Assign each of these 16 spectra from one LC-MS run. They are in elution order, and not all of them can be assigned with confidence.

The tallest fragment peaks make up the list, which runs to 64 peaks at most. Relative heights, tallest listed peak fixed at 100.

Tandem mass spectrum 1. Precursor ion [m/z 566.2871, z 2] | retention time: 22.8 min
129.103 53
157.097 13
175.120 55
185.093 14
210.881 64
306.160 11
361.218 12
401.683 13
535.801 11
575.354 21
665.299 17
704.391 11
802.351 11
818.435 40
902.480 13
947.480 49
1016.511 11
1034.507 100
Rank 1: PSENETLVSR (confidence 0.99)
Fragment assignments: 157.097 [a(2)], 175.120 [y(1)], 185.093 [b(2)], 361.218 [y(3)], 575.354 [y(5)], 704.391 [y(6)], 818.435 [y(7)], 947.480 [y(8)], 1016.511 [y(9)-H2O], 1034.507 [y(9)]

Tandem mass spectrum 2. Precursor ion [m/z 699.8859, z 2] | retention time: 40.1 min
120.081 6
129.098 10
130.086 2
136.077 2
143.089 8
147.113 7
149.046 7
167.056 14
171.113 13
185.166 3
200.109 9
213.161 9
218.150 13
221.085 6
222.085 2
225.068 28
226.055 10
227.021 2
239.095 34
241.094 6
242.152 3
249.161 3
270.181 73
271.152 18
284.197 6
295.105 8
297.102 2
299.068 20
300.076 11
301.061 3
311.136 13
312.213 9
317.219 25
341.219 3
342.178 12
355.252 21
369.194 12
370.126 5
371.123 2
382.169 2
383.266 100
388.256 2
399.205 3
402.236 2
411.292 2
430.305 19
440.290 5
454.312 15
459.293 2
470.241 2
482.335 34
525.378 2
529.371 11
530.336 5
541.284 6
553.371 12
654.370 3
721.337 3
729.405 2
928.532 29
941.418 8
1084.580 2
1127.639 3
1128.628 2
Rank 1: AAQAQPMAVAALQK via the M+1 peak (confidence 0.85)
Fragment assignments: 130.086 [y(1)-NH3], 147.113 [y(1)], 342.178 [b(4)], 388.256 [y(3)], 459.293 [y(4)], 470.241 [b(5)], 530.336 [y(5)], 928.532 [y(9)], 1127.639 [y(11)]

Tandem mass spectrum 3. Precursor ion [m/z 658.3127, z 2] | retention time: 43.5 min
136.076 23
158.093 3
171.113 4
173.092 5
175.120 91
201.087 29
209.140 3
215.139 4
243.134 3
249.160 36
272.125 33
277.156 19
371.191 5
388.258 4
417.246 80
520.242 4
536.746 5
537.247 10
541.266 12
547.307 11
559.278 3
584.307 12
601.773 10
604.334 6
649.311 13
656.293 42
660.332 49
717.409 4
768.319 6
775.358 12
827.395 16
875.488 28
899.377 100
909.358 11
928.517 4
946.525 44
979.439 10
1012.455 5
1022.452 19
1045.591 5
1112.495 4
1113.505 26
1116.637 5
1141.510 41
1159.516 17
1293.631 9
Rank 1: LYIEDGADIER with a sodium ion in place of a proton (+21.982 Da) (unlocalised) (confidence 0.90)
Fragment assignments: 136.076 [Y immonium], 158.093 [y(1)-NH3], 175.120 [y(1)], 215.139 [internal IE-CO], 243.134 [internal IE], 249.160 [a(2)], 277.156 [b(2)], 417.246 [y(3)], 520.242 [y(9)++], 541.266 [b(4)], 601.773 [y(10)++], 649.311 [parent-H2O++], 656.293 [b(5)], 660.332 [y(6)], 775.358 [y(7)], 899.377 [b(8)], 909.358 [y(8)-NH3], 1012.455 [b(9)], 1022.452 [y(9)-NH3], 1113.505 [a(10)], 1141.510 [b(10)]

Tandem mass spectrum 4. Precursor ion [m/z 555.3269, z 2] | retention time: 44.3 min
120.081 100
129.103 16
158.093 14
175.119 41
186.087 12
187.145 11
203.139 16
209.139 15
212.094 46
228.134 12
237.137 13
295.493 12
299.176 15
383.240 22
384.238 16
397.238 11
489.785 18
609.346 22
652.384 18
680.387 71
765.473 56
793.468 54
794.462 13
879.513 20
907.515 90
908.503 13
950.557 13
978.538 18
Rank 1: LNRPQALNAL (confidence 0.99)
Fragment assignments: 158.093 [internal NA-CO], 186.087 [internal NA], 203.139 [y(2)], 228.134 [b(2)], 384.238 [b(3)], 397.238 [b(7)++], 489.785 [b(9)++], 609.346 [b(5)], 680.387 [b(6)], 765.473 [a(7)], 793.468 [b(7)], 879.513 [a(8)], 907.515 [b(8)], 950.557 [a(9)], 978.538 [b(9)]

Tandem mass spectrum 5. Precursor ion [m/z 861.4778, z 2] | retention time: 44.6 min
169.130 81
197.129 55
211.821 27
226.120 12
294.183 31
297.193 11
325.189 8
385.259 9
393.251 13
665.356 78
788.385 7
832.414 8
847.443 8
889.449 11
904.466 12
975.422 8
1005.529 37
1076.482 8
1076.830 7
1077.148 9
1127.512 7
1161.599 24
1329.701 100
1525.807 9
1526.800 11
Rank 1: PVPVPAGVTGSVEGQTVK (confidence 0.90)
Fragment assignments: 197.129 [b(2)], 226.120 [internal PAG], 294.183 [b(3)], 325.189 [internal VPAG], 393.251 [b(4)], 665.356 [y(14)++], 847.443 [y(8)], 904.466 [y(9)], 1005.529 [y(10)], 1161.599 [y(12)], 1329.701 [y(14)], 1525.807 [y(16)], 1526.800 [y(16) 13C]

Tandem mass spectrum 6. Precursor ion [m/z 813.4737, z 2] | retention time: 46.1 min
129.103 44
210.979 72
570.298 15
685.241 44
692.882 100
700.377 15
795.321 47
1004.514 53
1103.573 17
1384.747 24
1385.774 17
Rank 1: LKPLAVSVLDAGGHVK with a sodium ion in place of a proton (+21.982 Da) (unlocalised) (confidence 0.40)
Fragment assignments: 129.103 [y(1)-H2O], 692.882 [y(14)++], 1004.514 [y(10)], 1103.573 [y(11)], 1384.747 [y(14)]

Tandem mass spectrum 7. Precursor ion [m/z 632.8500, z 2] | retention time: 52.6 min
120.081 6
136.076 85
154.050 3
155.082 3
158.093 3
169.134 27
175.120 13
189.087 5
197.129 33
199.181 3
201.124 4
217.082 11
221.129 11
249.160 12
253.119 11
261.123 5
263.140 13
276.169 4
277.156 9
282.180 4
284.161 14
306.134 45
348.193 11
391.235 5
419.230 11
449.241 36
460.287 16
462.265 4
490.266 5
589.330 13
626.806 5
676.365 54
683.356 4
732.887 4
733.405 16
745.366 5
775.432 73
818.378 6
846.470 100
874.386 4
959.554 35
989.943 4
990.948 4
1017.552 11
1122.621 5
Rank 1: AAYLAVSEALTR (confidence 0.99)
Fragment assignments: 136.076 [Y immonium], 158.093 [y(1)-NH3], 175.120 [y(1)], 189.087 [internal SE-CO], 217.082 [internal SE], 249.160 [internal YL-CO], 276.169 [y(2)], 277.156 [internal YL], 348.193 [internal AYL], 391.235 [a(4)], 419.230 [b(4)], 460.287 [y(4)], 490.266 [b(5)], 589.330 [b(6)], 676.365 [b(7)], 775.432 [y(7)], 846.470 [y(8)], 959.554 [y(9)], 1122.621 [y(10)]

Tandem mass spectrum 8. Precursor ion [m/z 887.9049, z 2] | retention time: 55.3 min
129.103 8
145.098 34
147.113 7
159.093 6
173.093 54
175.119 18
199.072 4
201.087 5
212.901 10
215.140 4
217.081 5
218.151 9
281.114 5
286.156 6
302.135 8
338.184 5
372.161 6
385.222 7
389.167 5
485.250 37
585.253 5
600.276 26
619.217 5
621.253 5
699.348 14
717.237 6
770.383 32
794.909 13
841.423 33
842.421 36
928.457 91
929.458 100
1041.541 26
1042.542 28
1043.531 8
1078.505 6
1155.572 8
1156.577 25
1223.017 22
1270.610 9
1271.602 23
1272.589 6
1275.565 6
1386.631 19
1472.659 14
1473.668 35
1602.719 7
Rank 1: TAESDDNLSAAVDFYR via the M+1 peak (confidence 0.98)
Fragment assignments: 145.098 [a(2)], 173.093 [b(2)], 175.119 [y(1)], 199.072 [internal ES-H2O], 201.087 [internal AE], 217.081 [internal ES], 302.135 [b(3)], 338.184 [y(2)], 389.167 [b(4)], 485.250 [y(3)], 600.276 [y(4)], 619.217 [b(6)], 699.348 [y(5)], 770.383 [y(6)], 841.423 [y(7)], 842.421 [y(7) 13C], 928.457 [y(8)], 929.458 [y(8) 13C], 1041.541 [y(9)], 1042.542 [y(9) 13C], 1155.572 [y(10)], 1156.577 [y(10) 13C], 1270.610 [y(11)], 1271.602 [y(11) 13C], 1472.659 [y(13)], 1473.668 [y(13) 13C]

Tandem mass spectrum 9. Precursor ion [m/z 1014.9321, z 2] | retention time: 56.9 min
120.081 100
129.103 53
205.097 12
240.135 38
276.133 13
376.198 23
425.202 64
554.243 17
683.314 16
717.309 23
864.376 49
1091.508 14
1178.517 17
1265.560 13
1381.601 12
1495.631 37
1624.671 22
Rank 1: GAFGAEDDSSGGIFYEKDY via the M+1 peak (confidence 0.99)
Fragment assignments: 120.081 [F immonium], 205.097 [internal FG], 276.133 [b(3)], 425.202 [y(3)], 554.243 [y(4)], 717.309 [y(5)], 864.376 [y(6)], 1091.508 [y(9)], 1178.517 [y(10)], 1265.560 [y(11)], 1495.631 [y(13)], 1624.671 [y(14)]

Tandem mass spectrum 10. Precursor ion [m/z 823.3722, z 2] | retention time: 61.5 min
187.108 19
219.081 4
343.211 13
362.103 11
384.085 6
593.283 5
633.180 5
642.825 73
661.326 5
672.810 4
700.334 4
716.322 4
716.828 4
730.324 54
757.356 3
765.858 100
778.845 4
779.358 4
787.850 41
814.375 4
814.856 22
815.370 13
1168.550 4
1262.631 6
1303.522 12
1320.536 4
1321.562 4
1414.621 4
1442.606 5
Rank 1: DMDVNYMVLAERPA with a sodium ion in place of a proton (+21.982 Da); the site is not settled (confidence 0.90)
Fragment assignments: 187.108 [y(2)], 219.081 [a(2)], 343.211 [y(3)], 362.103 [b(3)], 593.283 [y(10)++], 642.825 [y(11)++], 661.326 [y(6)-NH3], 700.334 [y(12)++], 730.324 [b(12)++], 757.356 [y(13)-NH3++], 765.858 [y(13)++], 778.845 [b(13)++], 814.375 [parent-H2O++], 814.856 [parent-NH3++], 1168.550 [y(10)-NH3], 1303.522 [b(11)], 1442.606 [b(12)-NH3]

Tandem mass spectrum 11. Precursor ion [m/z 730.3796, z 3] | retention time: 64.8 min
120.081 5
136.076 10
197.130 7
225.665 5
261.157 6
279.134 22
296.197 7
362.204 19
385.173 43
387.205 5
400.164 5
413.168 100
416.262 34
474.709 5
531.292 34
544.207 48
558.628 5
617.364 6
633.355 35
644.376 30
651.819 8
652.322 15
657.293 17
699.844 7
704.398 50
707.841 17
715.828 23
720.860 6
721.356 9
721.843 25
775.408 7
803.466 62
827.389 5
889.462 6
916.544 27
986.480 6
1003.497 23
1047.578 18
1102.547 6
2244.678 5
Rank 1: ITVFGVGGGGGNAVNNMIN(+0.98)AGLR (confidence 0.90)
Fragment assignments: 120.081 [F immonium], 197.130 [b(2)-H2O], 296.197 [b(3)-H2O], 416.262 [y(4)], 531.292 [y(5)], 617.364 [b(6)], 644.376 [y(6)], 721.356 [y(15)-NH3++], 775.408 [y(7)], 889.462 [y(8)], 986.480 [y(9)-NH3], 1003.497 [y(9)], 1102.547 [y(10)]

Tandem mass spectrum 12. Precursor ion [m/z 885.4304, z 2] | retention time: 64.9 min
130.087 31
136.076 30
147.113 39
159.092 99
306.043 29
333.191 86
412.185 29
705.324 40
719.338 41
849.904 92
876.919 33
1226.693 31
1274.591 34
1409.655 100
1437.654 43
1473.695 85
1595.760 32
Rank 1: APQGETLEQAINYWK with a sodium ion in place of a proton (+21.982 Da) (unlocalised) (confidence 0.40)
Fragment assignments: 130.087 [y(1)-NH3], 136.076 [Y immonium], 147.113 [y(1)], 159.092 [W immonium], 333.191 [y(2)], 719.338 [b(7)], 849.904 [y(14)++], 876.919 [parent-NH3++], 1274.591 [b(12)], 1409.655 [a(13)], 1437.654 [b(13)], 1473.695 [y(12)]

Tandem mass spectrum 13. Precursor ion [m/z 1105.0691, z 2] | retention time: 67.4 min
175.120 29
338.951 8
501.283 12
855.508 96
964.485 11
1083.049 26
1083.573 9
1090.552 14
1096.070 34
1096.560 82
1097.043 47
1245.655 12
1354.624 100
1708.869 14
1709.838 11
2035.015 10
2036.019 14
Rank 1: AAISAINATEQFDQILPSAAR, carrying a sodium ion in place of a proton (+21.982 Da) at an undetermined site (confidence 0.40)
Fragment assignments: 175.120 [y(1)], 501.283 [y(5)], 855.508 [y(8)], 964.485 [b(10)], 1096.070 [parent-H2O++], 1096.560 [parent-NH3++], 1245.655 [y(11)], 1354.624 [b(13)], 1708.869 [b(16)], 2035.015 [b(20)], 2036.019 [b(20) 13C]

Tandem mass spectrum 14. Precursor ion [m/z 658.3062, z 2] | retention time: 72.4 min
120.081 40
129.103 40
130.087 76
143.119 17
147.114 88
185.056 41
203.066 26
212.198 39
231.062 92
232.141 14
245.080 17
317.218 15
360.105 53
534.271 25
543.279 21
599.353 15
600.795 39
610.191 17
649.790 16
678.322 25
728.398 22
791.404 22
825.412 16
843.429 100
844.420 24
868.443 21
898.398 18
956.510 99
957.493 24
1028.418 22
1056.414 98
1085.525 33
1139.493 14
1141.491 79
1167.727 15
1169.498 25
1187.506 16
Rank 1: DDEIDELFGLK with a sodium ion in place of a proton (+21.982 Da) (unlocalised) (confidence 0.90)
Fragment assignments: 120.081 [F immonium], 129.103 [y(1)-H2O], 130.087 [y(1)-NH3], 147.114 [y(1)], 203.066 [a(2)], 231.062 [b(2)], 245.080 [internal DE], 317.218 [y(3)], 360.105 [b(3)], 534.271 [y(9)-H2O++], 543.279 [y(9)++], 600.795 [y(10)++], 649.790 [parent-NH3++], 728.398 [y(6)], 825.412 [y(7)-H2O], 843.429 [y(7)], 956.510 [y(8)], 1028.418 [a(9)], 1056.414 [b(9)], 1169.498 [b(10)]

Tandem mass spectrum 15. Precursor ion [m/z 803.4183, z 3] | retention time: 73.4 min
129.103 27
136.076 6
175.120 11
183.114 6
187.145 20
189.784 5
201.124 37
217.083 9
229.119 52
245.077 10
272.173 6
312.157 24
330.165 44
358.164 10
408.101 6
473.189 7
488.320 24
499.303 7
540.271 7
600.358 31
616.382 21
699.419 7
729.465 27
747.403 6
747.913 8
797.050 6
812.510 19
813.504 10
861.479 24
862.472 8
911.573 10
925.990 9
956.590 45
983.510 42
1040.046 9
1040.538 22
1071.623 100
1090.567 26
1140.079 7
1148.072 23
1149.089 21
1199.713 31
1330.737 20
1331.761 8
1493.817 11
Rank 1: IDTLDELDYMKN(+0.98)GGILQTVLR (confidence 0.99)
Fragment assignments: 136.076 [Y immonium], 175.120 [y(1)], 201.124 [a(2)], 217.083 [internal DT], 229.119 [b(2)], 245.077 [internal DE], 312.157 [b(3)-H2O], 330.165 [b(3)], 358.164 [internal LDE], 473.189 [internal DELD], 488.320 [y(4)], 540.271 [b(5)-H2O], 600.358 [y(11)++], 616.382 [y(5)], 729.465 [y(6)], 747.403 [y(13)++], 861.479 [y(15)++], 925.990 [y(16)++], 956.590 [y(9)], 983.510 [y(17)++], 1040.046 [y(18)++], 1071.623 [y(10)], 1090.567 [y(19)++], 1148.072 [y(20)++], 1199.713 [y(11)], 1330.737 [y(12)], 1493.817 [y(13)]

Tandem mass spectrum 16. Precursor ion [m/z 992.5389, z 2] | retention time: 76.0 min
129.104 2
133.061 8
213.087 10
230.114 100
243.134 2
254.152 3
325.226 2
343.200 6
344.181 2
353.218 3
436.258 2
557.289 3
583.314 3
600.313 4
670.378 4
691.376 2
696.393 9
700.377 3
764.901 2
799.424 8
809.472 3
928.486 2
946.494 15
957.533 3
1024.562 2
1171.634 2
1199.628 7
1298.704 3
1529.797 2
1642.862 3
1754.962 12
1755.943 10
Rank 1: AKEEVLEFPGVVTELLPN (confidence 0.99)
Fragment assignments: 133.061 [y(1)], 213.087 [y(2)-NH3], 230.114 [y(2)], 243.134 [internal LE], 254.152 [internal PGV], 343.200 [y(3)], 344.181 [internal TEL], 353.218 [internal PGVV], 557.289 [b(5)], 583.314 [internal PGVVTE], 600.313 [b(11)++], 670.378 [b(6)], 691.376 [b(13)-H2O++], 700.377 [b(13)++], 764.901 [b(14)++], 799.424 [b(7)], 928.486 [b(8)-H2O], 946.494 [b(8)], 1171.634 [a(11)], 1199.628 [b(11)], 1298.704 [b(12)], 1754.962 [b(16)]

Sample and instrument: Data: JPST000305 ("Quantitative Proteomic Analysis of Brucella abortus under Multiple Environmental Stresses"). The sample analysed here came from Brucella abortus. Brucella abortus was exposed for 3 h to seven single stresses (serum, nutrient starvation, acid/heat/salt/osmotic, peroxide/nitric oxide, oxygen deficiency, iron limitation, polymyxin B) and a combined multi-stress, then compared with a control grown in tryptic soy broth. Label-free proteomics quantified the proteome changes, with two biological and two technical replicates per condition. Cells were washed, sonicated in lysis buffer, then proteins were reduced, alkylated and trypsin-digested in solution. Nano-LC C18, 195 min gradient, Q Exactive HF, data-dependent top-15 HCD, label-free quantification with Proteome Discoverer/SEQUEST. Recorded for this sample: strain: 104-M; material: cells. Protein cleavage by trypsin.